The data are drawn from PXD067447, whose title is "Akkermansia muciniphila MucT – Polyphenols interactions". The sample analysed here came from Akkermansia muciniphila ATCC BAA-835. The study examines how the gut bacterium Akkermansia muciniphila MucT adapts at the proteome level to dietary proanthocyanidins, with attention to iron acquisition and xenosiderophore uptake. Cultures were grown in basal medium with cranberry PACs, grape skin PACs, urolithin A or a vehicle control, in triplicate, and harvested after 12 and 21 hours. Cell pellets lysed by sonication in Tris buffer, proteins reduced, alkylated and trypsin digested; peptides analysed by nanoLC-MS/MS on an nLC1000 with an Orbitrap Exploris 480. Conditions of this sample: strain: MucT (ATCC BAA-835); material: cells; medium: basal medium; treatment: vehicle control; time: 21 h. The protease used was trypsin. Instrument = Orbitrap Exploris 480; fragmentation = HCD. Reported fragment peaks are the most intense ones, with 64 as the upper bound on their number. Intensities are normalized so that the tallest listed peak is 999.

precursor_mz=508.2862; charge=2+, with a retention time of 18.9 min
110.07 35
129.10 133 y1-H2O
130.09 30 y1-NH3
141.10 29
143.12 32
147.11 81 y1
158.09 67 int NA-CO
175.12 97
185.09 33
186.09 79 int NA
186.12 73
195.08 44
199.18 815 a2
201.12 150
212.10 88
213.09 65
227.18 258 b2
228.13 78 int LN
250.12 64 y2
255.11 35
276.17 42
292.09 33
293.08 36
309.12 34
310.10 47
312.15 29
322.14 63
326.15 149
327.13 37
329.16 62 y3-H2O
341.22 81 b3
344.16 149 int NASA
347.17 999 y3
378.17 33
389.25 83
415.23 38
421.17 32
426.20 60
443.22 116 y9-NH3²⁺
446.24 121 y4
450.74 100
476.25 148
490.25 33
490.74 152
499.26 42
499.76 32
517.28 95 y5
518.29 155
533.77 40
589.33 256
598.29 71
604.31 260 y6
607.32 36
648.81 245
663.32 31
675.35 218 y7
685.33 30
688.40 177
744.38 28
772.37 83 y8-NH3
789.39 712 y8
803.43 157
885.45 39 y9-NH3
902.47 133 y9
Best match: LLNASAVPCK, 99%
Modified residues: none
Elemental formula: C44H78N12O13S
Calculated monoisotopic mass: 1014.5532 Da
Mass error: +4.6 ppm
Share of listed intensity explained: 60%
Backbone bonds with an ion: 9 of 9
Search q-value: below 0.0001
Source protein: Tubulin/FtsZ GTPase (Amuc_0152, B2ULV2)
Location: 51-60
Protein's organism: Akkermansia muciniphila
Probable second peptide in the scan: NPDVAELTR, charge 2, m/z 507.76; its peaks: y1 = 175.12, b2 = 212.10, y2 = 276.17, b3 = 327.13, y3 = 389.25, b4 = 426.20, y4 = 518.29, y5 = 589.33, y6 = 688.40, y7 = 803.43